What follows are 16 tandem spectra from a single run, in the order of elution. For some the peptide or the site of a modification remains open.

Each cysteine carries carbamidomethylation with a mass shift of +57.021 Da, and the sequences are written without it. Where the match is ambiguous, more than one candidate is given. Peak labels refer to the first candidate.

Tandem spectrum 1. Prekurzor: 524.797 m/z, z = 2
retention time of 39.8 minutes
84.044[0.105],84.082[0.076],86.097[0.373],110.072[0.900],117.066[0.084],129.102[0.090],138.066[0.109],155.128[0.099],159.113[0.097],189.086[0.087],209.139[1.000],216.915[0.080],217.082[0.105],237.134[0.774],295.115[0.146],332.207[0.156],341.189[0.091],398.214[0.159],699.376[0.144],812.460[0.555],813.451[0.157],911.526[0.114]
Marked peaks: none
Likeliest peptide: unassigned

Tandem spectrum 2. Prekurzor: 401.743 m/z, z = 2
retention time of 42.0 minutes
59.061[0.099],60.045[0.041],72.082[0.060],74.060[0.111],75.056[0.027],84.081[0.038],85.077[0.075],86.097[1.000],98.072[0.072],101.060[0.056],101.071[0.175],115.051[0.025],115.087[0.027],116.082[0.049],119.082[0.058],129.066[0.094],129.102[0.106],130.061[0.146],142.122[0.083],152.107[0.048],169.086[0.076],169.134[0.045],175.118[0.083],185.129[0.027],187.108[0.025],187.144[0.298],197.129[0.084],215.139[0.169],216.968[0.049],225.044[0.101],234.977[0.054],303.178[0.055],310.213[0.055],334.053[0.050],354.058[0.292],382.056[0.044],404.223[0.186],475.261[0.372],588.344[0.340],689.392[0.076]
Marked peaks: 175.118 y_1; 303.178 y_3; 404.223 y_4; 475.261 y_5; 588.344 y_6; 689.392 y_7; 215.139 b_2; 197.129 b_2-18; 310.213 b_3-18; 187.144 a_2; 101.071 int(GA-28); 129.066 int(GA); 185.129 int(IA); 74.060 imm T; 86.097 imm L/I
Likeliest peptide: LTIATGAR, probability 0.95
PTMs: none | Bond coverage: 6 of 7 | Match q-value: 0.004

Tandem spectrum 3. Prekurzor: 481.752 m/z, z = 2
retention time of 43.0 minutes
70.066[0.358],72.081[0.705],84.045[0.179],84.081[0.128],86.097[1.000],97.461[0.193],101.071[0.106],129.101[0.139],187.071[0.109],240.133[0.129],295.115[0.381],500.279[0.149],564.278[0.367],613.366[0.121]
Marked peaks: 564.278 y_6; 187.071 b_2; 129.101 y_1-18; 500.279 y_6-64; 613.366 y_7-64; 72.081 imm V; 84.045 imm E-18; 84.081 imm K-17; 86.097 imm L/I
Likeliest peptide: EGVLGGM(+15.99)GVK, probability 0.55

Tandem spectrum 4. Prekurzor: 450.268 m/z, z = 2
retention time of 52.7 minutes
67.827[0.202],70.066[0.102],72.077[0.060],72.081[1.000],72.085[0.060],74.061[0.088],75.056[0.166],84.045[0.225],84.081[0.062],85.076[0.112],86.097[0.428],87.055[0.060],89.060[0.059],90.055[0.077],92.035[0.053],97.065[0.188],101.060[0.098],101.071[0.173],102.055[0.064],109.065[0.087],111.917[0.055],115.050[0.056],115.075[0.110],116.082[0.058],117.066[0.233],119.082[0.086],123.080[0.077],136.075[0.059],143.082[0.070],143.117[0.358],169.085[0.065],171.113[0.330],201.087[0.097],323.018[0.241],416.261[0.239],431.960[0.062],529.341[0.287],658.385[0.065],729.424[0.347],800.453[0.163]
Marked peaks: 416.261 y_4; 529.341 y_5; 658.385 y_6; 729.424 y_7; 800.453 y_8; 171.113 b_2; 143.117 a_2; 143.082 int(AA); 201.087 int(AE); 72.081 imm V; 84.045 imm E-18; 86.097 imm L/I; 102.055 imm E
Likeliest peptide: VAAELAAVR, probability 0.85
PTMs: none | Bond coverage: 5 of 8 | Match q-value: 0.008

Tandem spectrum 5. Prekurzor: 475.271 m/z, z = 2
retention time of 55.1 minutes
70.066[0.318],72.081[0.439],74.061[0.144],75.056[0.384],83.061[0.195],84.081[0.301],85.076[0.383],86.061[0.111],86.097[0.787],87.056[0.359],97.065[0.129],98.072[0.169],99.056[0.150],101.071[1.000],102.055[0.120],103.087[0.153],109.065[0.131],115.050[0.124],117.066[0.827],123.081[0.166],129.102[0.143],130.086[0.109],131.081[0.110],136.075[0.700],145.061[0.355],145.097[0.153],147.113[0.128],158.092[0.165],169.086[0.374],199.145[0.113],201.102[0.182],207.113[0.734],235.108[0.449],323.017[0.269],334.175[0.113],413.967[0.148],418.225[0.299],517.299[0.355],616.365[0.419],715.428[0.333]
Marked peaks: none
Likeliest peptide: unidentified

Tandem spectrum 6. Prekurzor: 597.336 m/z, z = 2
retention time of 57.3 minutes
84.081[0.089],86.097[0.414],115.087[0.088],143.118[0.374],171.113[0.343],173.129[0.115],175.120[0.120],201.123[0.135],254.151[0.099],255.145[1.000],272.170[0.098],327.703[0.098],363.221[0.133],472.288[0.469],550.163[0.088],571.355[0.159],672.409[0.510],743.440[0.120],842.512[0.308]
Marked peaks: none
Likeliest peptide: not identified

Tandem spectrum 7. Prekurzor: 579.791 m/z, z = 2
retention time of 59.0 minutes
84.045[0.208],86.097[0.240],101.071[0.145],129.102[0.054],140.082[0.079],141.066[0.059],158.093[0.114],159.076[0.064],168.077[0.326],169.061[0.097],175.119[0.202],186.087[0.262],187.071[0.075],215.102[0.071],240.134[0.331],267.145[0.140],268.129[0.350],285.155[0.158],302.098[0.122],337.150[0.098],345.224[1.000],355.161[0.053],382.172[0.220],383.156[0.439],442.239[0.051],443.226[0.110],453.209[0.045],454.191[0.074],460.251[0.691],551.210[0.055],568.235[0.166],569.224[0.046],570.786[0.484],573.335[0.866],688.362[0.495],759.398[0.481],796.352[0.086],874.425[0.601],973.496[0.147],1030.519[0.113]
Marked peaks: none
Likeliest peptide: unassigned

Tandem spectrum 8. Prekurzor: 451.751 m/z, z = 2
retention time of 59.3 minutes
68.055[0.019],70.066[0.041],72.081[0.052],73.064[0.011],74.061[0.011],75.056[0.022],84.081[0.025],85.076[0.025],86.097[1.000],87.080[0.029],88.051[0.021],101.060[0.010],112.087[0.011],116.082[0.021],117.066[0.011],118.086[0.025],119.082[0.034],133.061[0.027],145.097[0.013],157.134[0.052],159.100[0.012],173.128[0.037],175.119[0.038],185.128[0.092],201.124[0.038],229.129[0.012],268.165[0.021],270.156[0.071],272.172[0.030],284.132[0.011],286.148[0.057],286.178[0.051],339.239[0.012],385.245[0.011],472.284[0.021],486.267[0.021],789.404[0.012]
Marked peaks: 175.119 y_1; 789.404 y_7; 185.128 b_2; 286.178 b_3; 385.245 b_4; 268.165 b_3-18; 157.134 a_2; 173.128 int(TV-28); 201.124 int(TV); 72.081 imm V; 74.061 imm T; 86.097 imm L/I; 112.087 imm R-17
Likeliest peptide: LATVDDLR, probability 0.45

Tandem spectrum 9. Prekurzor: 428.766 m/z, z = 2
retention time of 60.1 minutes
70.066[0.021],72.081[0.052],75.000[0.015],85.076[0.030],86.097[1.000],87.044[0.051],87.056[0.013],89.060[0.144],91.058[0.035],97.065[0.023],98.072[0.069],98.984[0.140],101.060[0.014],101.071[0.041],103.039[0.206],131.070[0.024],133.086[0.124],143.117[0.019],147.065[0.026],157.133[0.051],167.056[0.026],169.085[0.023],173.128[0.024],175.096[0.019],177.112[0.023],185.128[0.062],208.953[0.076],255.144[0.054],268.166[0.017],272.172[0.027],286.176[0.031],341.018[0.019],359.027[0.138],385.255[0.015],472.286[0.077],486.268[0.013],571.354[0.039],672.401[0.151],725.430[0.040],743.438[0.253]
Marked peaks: none
Likeliest peptide: no reliable match

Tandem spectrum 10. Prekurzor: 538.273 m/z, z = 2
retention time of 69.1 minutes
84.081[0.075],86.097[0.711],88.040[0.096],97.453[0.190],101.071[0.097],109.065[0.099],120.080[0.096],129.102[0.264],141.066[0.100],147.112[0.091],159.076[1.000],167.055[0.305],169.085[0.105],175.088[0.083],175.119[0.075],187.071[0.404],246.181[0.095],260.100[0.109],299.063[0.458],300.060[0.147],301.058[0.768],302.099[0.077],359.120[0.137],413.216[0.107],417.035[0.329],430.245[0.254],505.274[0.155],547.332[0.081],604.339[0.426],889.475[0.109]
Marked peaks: none
Likeliest peptide: not identified

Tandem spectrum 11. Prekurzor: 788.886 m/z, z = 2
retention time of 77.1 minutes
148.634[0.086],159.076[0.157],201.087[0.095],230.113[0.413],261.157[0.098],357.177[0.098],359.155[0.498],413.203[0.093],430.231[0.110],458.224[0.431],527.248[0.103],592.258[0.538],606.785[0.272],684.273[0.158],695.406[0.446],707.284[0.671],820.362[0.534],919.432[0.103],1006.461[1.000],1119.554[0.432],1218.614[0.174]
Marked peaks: none
Likeliest peptide: unassigned

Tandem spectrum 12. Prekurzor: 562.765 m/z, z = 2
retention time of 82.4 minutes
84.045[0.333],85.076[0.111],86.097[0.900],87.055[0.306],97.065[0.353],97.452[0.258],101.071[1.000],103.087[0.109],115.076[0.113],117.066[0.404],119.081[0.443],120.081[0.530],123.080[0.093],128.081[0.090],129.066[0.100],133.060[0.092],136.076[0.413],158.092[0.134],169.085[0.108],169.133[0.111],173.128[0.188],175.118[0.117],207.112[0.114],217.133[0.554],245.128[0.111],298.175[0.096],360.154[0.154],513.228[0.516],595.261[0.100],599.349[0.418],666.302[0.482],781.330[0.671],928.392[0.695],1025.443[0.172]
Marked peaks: none
Likeliest peptide: unknown

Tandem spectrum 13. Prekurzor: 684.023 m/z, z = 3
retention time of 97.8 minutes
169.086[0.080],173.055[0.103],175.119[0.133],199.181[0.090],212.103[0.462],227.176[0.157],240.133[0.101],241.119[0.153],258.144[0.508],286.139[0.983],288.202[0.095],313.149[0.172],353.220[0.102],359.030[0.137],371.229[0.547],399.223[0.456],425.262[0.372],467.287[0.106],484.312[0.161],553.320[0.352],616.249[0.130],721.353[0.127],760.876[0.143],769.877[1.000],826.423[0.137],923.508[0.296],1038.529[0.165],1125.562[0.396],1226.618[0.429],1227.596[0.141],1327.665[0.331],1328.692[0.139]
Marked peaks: none
Likeliest peptide: unassigned

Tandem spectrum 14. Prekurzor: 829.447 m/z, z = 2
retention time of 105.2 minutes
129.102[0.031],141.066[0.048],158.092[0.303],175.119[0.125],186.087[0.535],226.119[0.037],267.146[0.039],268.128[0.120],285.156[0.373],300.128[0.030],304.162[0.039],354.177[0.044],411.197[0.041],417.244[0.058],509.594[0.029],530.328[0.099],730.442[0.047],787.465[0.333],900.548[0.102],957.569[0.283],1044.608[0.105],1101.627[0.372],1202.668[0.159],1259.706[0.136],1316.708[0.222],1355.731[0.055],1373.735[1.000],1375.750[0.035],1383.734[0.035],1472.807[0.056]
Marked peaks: 175.119 y_1; 304.162 y_2; 1373.735 y_13; 1472.807 y_14; 186.087 b_2; 285.156 b_3; 1355.731 y_13-18; 267.146 b_3-18; 268.128 b_3-17; 158.092 a_2
Likeliest peptide: GQVAVMADRLGGKAER, probability 0.60

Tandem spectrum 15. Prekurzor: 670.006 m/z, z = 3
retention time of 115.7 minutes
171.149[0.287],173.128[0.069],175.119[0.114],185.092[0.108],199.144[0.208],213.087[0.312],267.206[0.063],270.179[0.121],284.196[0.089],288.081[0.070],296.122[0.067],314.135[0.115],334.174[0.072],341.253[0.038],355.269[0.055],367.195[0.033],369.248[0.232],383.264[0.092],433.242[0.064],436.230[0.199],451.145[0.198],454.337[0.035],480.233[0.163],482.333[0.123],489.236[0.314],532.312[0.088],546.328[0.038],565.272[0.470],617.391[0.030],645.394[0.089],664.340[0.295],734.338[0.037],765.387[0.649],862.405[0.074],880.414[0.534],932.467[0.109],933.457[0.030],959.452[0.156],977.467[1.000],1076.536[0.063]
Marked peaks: none
Likeliest peptide: no confident match

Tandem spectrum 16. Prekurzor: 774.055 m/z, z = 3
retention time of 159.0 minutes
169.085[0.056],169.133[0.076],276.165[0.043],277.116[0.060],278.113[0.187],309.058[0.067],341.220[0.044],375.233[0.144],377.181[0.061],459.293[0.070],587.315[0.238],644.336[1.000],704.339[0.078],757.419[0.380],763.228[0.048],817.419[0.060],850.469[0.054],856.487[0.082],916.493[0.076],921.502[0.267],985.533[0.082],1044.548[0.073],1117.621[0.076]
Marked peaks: 704.339 y_6; 817.419 y_7; 587.315 y_10(2+); 644.336 y_11(2+)
Likeliest peptide: RGGNSFLTEANAERLANALCR, probability 0.60

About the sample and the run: The sample was sourced from Chlamydomonas reinhardtii. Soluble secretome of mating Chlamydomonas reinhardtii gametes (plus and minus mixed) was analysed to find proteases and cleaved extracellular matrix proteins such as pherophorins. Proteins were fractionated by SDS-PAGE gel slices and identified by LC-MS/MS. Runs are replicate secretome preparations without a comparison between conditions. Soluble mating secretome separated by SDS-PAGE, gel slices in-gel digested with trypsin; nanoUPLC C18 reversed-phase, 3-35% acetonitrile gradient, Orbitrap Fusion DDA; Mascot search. Recorded for this sample: material: soluble secretome of mating gametes; extract: SDS-PAGE gel slice, tryptic digest. Proteins were digested with trypsin. Spectra were acquired on Orbitrap Fusion.